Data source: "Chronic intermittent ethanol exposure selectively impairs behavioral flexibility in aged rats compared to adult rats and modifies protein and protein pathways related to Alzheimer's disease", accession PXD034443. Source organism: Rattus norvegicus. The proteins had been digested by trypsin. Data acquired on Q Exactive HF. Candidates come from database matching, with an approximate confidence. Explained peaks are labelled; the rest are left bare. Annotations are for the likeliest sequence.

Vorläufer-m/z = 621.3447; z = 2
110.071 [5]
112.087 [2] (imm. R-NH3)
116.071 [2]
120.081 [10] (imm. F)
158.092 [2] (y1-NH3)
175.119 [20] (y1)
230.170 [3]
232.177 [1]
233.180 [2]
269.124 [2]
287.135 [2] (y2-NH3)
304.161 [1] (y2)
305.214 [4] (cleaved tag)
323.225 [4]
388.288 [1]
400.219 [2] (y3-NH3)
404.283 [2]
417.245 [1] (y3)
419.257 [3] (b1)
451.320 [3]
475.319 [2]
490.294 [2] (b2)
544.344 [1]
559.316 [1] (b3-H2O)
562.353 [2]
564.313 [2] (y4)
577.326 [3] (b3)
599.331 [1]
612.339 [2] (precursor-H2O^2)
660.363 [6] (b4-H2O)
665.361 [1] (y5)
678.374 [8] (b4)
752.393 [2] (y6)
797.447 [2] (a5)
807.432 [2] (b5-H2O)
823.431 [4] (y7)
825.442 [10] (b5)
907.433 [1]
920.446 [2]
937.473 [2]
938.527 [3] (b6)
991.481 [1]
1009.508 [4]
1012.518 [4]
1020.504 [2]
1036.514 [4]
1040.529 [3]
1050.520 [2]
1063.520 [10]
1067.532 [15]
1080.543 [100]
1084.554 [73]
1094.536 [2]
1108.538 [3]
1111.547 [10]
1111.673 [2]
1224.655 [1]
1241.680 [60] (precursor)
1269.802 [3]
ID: [TMTpro]-NASTFLER, 99%
Modifications: a TMTpro tag on the N-terminus
Cleavages seen: 7 of 7
Protein match: Leucine zipper protein 1 (Luzp1, Q9ESV1)
Species: Rattus norvegicus
Measured neutral mass: 1240.675 Da
Order taken from the database: none